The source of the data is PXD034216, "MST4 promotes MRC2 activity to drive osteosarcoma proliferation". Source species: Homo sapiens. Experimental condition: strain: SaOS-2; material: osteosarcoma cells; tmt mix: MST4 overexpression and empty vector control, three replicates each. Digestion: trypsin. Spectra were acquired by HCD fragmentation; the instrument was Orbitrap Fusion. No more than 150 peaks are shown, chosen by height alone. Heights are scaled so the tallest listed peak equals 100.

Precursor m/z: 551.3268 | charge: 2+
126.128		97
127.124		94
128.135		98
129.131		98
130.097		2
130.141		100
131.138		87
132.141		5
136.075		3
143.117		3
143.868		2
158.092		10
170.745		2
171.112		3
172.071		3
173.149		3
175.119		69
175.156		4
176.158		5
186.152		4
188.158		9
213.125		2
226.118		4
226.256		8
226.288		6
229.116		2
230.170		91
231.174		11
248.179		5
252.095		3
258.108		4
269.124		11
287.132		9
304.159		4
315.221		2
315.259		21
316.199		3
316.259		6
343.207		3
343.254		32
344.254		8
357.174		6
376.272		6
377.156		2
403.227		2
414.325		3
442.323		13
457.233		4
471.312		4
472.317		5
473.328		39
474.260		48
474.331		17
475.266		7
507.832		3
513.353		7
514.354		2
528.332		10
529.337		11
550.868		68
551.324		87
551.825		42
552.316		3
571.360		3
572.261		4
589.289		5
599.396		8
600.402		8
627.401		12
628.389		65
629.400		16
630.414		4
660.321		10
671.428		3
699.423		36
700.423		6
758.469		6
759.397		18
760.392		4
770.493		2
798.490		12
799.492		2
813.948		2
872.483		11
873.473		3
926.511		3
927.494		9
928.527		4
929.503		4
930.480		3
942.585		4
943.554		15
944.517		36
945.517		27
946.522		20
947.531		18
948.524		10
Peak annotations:
  175.119 y1 +R
  304.159 y2 +E
  403.227 y3 +V
  474.260 y4 +A
  589.289 y5 +D
  660.321 y6 +A
  759.397 y7 +V
  343.254 b1 +[TMT6plex]-L
  442.323 b2 +V
  513.353 b3 +A
  628.389 b4 +D
  699.423 b5 +A
  798.490 b6 +V
  158.092 y1-NH3
  287.132 y2-NH3
  457.233 y4-NH3
  572.261 y5-NH3
  315.259 a1
  414.325 a2
  671.428 a5
  770.493 a6
  551.324 parent 2+
  143.117 internal-VA-CO
  171.112 internal-VA
  229.116 internal-VE
  258.108 internal-ADA
  357.174 internal-VADA
  230.170 intact tag
  126.128 reporter
  127.124 reporter
  128.135 reporter
  129.131 reporter
  130.141 reporter
  131.138 reporter
  132.141 reporter isotope
  231.174 intact tag isotope
  344.254 b1 isotope
  475.266 y4 isotope
  514.354 b3 isotope
  551.825 parent 2+ isotope
  700.423 b5 isotope
  799.492 b6 isotope
Hits:
1) [TMT6plex]-LVADAVER [0.99]
Modifications: a TMT 6/10/11-plex tag on the N-terminus | Monoisotopic mass: 1100.6393 Da | Bond coverage: 7 of 7 | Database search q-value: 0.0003 | Precursor neutral mass: 1100.639 Da